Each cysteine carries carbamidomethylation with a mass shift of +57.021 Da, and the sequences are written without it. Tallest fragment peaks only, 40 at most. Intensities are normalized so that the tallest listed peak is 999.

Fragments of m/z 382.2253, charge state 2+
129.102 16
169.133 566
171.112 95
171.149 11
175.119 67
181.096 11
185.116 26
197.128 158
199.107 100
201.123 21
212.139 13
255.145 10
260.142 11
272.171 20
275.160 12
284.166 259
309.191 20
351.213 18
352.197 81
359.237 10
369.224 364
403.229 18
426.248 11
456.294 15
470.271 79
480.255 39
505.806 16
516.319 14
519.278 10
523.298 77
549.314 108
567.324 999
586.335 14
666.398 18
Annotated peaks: 175.119 y_1 +R, 272.171 y_2 +P, 369.224 y_3 +P, 470.271 y_4 +T, 567.324 y_5 +P, 284.166 y_5 2+, 666.398 y_6 +V, 197.128 b_2 +PV, 255.145 y_2-NH3, 351.213 y_3-H2O, 352.197 y_3-NH3, 549.314 y_5-H2O, 275.160 y_5-H2O 2+, 169.133 a_2, 171.112 internal PT-CO, 181.096 internal PT-H2O, 199.107 internal PT
Plausible peptides:
1. PVPTPPR - secure
Formula: C35H58N10O9 | Theoretical neutral mass: 762.4388 Da | Precursor mass error: -3.6 ppm | Share of listed intensity explained: 90% | Protein match: Bcl-2-like protein 12 (BCL2L12, Q9HB09) | Protein positions: 30-36 | Precursor neutral mass: 762.436 Da | Order taken from the database: none

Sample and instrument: Sample from Homo sapiens. Fragmentation type: HCD.